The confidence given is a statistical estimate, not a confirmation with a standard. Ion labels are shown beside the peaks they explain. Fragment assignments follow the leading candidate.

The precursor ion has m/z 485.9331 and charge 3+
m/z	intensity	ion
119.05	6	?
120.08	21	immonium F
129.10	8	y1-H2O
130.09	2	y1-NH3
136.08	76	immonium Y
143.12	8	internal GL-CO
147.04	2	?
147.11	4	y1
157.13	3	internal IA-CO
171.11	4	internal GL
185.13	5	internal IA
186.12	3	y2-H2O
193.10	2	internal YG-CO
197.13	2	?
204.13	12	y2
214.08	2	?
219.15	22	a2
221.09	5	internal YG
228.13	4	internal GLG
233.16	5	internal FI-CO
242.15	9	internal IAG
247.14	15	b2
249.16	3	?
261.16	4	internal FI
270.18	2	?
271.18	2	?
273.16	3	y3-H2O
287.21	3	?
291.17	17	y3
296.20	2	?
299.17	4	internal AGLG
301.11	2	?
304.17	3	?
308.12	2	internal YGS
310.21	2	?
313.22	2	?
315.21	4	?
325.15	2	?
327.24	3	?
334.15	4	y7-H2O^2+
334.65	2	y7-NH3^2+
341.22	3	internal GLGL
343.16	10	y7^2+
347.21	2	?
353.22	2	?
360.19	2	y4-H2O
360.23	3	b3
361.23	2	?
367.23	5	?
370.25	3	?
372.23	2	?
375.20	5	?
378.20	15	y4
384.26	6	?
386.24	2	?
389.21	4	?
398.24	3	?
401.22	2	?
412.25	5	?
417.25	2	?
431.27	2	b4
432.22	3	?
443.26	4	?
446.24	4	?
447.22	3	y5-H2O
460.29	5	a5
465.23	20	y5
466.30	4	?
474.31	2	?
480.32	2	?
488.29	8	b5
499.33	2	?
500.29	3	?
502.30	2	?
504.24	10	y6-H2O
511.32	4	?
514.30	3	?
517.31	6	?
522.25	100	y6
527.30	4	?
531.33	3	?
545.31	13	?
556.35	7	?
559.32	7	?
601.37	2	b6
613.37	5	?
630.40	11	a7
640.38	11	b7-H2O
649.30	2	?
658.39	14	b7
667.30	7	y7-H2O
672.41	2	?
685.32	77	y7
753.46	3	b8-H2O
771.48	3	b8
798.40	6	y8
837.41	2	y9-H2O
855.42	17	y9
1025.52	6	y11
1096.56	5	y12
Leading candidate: VFIAGLGLYGSSSGK [0.99]
Chemical formula: C67H106N16O20
Bond coverage: 13 of 14
Species: Homo sapiens

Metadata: The analysed material came from Homo sapiens. The proteins had been digested by trypsin. Fragmentation was carried out by HCD.